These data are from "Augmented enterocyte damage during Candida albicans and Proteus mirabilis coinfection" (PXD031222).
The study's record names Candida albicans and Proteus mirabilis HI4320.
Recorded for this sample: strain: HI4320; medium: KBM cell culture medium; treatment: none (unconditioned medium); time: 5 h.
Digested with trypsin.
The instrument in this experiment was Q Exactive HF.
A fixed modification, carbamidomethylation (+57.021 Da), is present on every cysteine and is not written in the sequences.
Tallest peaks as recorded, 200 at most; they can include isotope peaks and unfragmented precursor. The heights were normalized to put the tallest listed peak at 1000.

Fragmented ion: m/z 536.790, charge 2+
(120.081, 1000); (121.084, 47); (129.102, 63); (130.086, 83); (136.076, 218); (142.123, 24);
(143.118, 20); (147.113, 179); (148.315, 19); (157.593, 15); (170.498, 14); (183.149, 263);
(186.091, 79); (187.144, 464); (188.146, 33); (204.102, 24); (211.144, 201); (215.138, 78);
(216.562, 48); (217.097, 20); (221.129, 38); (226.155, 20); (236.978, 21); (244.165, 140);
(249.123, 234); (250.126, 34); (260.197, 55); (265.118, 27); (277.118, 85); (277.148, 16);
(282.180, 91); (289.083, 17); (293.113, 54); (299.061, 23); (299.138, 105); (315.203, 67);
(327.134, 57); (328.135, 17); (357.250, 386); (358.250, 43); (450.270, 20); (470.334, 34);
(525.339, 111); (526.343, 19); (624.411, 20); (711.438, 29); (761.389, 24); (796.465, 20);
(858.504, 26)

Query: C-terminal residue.
Lysine, written K.

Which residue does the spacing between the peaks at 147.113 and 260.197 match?
The gap amounts to 113.084; the matching residue is leucine or isoleucine (L/I) at residue mass 113.084.

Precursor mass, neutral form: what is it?
Multiplying (m/z − 1.00728) by 2 gives a neutral mass of 1071.565 Da.

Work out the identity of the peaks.
120.08: imm F
121.08: imm F iso1
129.10: y1-H2O
130.09: y1-NH3
136.08: imm Y
147.11: y1
183.15: int IP-CO
211.14: int IP
249.12: a2
250.13: a2 iso1
260.20: y2
265.12: int EY-CO
277.12: b2
293.11: int EY
299.14: int YY-CO
327.13: int YY
328.14: int YY iso1
357.25: y3
358.25: y3 iso1
470.33: y4
796.47: y6

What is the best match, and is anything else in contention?
  FEYYIPIK	99%